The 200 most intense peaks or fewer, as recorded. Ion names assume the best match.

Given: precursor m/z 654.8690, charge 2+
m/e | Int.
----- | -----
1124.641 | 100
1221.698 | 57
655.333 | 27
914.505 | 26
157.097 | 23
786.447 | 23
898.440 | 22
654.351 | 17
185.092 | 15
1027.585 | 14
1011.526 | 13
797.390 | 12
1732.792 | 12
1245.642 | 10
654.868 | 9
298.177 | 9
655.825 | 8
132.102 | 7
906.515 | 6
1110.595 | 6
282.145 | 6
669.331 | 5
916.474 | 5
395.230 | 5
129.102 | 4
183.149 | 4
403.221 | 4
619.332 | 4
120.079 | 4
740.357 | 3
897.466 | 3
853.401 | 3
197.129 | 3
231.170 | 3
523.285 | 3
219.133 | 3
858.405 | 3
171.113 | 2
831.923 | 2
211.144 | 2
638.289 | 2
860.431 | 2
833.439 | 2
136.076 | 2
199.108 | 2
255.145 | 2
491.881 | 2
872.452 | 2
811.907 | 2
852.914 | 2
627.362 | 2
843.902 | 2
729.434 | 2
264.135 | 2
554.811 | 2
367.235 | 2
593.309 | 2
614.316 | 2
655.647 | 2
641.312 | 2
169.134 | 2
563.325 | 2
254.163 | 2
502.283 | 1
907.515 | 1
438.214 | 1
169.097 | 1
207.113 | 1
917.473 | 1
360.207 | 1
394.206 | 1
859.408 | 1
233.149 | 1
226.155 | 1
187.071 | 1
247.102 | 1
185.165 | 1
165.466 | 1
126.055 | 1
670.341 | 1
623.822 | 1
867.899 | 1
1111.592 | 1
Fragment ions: 1124.641 -> y11, 1221.698 -> y12, 914.505 -> y9, 157.097 -> a2, 786.447 -> y8, 185.092 -> b2, 1027.585 -> y10, 654.868 -> prec^2+, 132.102 -> y1, 906.515 -> b9, 282.145 -> b3, 395.230 -> b4, 183.149 -> int(PL-CO), 403.221 -> y4, 897.466 -> y9-NH3, 197.129 -> int(VP), 523.285 -> b5, 219.133 -> y2, 211.144 -> int(PL), 729.434 -> y7, 264.135 -> b3-H2O, 367.235 -> a4, 169.134 -> int(VP-CO), 502.283 -> y5, 907.515 -> b9 13C
Possible sequences:
#1 SPPLQGARVPSSL (near certain, 99%)
Mods: none
Monoisotopic mass: 1307.7197 Da
Explained intensity: 58%
Protein match: Inner centromere protein (INCENP, Q9NQS7)
Measured neutral mass: 1307.723 Da
Order not fixed by the main ion series: A7-R8, P10-S11

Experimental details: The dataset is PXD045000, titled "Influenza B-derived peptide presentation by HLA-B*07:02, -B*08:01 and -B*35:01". Material from Homo sapiens was analysed. Sample details: strain: C1R.B*07:02; material: B-lymphoblastoid cells; genotype: transfected with HLA-B*07:02; treatment: uninfected; extract: HLA class I peptides immunopurified with W6/32 antibody; fraction: pool 6. No protease step here; the peptides were measured undigested. Spectra were acquired on Q Exactive.